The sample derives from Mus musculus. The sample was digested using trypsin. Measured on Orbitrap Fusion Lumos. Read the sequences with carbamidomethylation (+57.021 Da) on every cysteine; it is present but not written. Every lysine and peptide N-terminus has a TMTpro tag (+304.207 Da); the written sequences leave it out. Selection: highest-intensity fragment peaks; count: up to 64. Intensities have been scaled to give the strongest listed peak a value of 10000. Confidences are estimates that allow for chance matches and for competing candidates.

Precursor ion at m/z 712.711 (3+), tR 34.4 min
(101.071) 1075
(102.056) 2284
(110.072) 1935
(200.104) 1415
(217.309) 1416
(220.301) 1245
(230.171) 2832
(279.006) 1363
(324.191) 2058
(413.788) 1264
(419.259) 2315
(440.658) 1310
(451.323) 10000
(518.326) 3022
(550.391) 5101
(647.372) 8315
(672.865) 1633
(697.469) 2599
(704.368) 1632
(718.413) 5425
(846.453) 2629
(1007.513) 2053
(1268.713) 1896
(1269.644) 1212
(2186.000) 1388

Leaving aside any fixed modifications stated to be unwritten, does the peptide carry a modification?
Yes (oxidation on M10).

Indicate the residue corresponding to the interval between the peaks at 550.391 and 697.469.
The two peaks differ by 147.078; this matches phenylalanine (F), residue mass 147.068.

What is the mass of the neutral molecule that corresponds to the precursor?
2135.111 Da; that is (m/z − 1.00728) times 3.

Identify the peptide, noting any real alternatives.
NVEAQSTEEM(ox)FVK (confident)

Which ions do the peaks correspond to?
- Imm-Q, 101.071
- Imm-E, 102.056
- internal-AQ, 200.104
- b1, 419.259
- y1, 451.323
- b2, 518.326
- y2, 550.391
- b3, 647.372
- y3, 697.469
- b4, 718.413
- b5, 846.453

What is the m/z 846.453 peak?
The m/z 846.453 peak is b5, meaning the first 5 residues (NVEAQ), charge 1+.

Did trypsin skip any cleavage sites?
Missed sites: 0.